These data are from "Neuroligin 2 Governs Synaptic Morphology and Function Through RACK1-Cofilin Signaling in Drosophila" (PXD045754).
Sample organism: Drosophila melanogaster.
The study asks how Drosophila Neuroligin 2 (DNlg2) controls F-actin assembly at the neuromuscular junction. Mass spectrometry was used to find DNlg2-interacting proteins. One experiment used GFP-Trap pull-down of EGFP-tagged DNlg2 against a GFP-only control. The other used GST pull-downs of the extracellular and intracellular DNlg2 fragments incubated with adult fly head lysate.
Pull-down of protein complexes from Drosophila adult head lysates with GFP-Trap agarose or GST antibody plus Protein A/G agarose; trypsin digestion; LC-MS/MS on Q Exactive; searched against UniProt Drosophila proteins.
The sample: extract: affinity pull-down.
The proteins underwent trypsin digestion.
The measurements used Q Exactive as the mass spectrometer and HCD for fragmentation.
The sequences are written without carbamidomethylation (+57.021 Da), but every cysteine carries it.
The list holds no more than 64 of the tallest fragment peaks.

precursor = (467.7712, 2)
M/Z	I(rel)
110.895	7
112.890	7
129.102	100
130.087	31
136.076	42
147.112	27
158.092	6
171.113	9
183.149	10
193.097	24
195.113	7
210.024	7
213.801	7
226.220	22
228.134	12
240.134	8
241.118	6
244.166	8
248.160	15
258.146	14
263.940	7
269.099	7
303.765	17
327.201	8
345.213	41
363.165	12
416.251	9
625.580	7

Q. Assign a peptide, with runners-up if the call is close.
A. KVQYAPTK (0.85) or KQAVYPTK (0.10)
Different peptides fit this precursor.

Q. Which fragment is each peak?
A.
129.102	y1-H2O
130.087	y1-NH3
136.076	imm. Y
147.112	y1
248.160	y2
327.201	y3-H2O
345.213	y3
363.165	internal QYA
416.251	y4